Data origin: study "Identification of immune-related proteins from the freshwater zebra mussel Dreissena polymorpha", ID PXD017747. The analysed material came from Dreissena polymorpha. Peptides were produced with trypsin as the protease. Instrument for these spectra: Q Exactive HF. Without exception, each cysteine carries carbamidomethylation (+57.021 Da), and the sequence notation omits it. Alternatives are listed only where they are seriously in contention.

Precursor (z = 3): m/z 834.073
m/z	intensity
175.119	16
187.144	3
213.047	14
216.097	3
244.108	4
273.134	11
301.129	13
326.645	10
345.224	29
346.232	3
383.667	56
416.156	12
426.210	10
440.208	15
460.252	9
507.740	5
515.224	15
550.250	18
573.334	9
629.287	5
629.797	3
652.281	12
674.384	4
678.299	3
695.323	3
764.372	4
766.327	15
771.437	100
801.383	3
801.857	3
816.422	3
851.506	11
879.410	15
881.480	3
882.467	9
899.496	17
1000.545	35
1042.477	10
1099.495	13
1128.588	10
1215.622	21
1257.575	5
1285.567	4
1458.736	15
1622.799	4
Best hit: HYDVHNLYGWSQTQPTLDAVR
Confidence: secure
Mods: none; Chemical formula: C112H162N32O34; Theoretical neutral mass: 2499.1931 Da; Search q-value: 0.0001; From protein: Maltase (DPMN_083432, A0A9D3Y8W0); Location: 1546-1566; Precursor neutral mass: 2499.197 Da; Residues the ladder does not order: H1-Y2, A19-V20
Labelled peaks: y1 at 175.119; y3 at 345.224; y4 at 460.252; y5 at 573.334; y6 at 674.384; y7 at 771.437; y8 at 899.496; y9 at 1000.545; y10 at 1128.588; y11 at 1215.622; y13 at 1458.736; b2 at 301.129; b3 at 416.156; b4 at 515.224; b5 at 652.281; b5++ at 326.645; b6 at 766.327; b6++ at 383.667; b7 at 879.410; b7++ at 440.208; b8 at 1042.477; b9 at 1099.495; b9++ at 550.250; b10 at 1285.567; y8-H2O at 881.480; y8-NH3 at 882.467; b11-NH3++ at 678.299; a2 at 273.134; a10 at 1257.575; internal SQ at 216.097; internal GW at 244.108